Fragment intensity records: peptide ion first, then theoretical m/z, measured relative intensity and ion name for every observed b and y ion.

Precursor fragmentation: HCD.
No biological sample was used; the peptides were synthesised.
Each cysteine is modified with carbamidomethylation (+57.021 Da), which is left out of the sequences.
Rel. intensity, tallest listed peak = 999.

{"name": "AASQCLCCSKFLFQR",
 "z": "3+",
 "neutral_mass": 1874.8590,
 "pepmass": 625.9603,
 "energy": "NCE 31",
 "peaks": [[759.854, 999, "y11^2"], [867.400, 629, "y13^2"], [623.297, 390, "y9^2"], [679.839, 370, "y10^2"], [710.398, 240, "y5"], [143.081, 230, "b2"], [450.246, 160, "y3"], [563.330, 150, "y4"], [823.884, 150, "y12^2"], [1085.556, 130, "y8"], [1245.587, 130, "y9"], [543.282, 100, "y8^2"], [925.525, 90, "y7"], [175.119, 60, "y1"], [902.918, 60, "y14^2"], [230.114, 50, "b3"], [838.493, 50, "y6"], [303.178, 40, "y2"], [1358.671, 30, "y10"], [463.266, 20, "y7^2"], [1518.701, 20, "y11"], [419.750, 10, "y6^2"], [518.203, 10, "b5"]]}

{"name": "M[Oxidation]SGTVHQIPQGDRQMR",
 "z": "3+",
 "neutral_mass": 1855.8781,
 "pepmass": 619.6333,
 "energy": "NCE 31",
 "peaks": [[683.344, 999, "y11^2"], [811.913, 440, "y14^2"], [614.814, 420, "y10^2"], [732.878, 320, "y12^2"], [855.429, 310, "y15^2"], [494.243, 260, "y8^2"], [783.402, 210, "y13^2"], [550.785, 200, "y9^2"], [235.075, 150, "b2"], [295.663, 80, "y4^2"], [175.119, 50, "y1"], [393.144, 50, "b4"]]}

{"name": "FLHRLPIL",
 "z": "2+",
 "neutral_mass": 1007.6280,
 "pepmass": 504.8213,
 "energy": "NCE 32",
 "peaks": [[748.483, 999, "y6"], [382.732, 639, "b6^2"], [374.745, 599, "y6^2"], [667.404, 480, "b5"], [334.206, 420, "b5^2"], [132.102, 280, "y1"], [611.424, 270, "y5"], [431.287, 230, "y7^2"], [554.320, 230, "b4"], [439.274, 170, "b7^2"], [877.541, 140, "b7"], [245.186, 130, "y2"], [261.160, 120, "b2"], [342.239, 120, "y3"], [398.219, 110, "b3"], [277.664, 80, "b4^2"], [455.323, 40, "y4"]]}

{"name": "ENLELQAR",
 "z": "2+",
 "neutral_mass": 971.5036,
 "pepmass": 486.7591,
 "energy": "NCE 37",
 "peaks": [[487.299, 999, "y4"], [616.341, 549, "y5"], [374.215, 370, "y3"], [175.119, 300, "y1"], [244.093, 250, "b2"], [246.156, 250, "y2"], [729.425, 250, "y6"], [843.468, 20, "y7"]]}

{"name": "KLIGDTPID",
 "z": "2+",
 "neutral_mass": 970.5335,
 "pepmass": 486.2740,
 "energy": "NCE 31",
 "peaks": [[628.366, 999, "b6"], [134.045, 220, "y1"], [344.182, 120, "y3"], [838.503, 110, "b8"], [725.419, 90, "b7"], [355.270, 70, "b3"], [527.319, 70, "b5"], [247.129, 60, "y2"], [445.229, 40, "y4"], [314.687, 30, "b6^2"], [363.213, 30, "b7^2"], [412.292, 20, "b4"]]}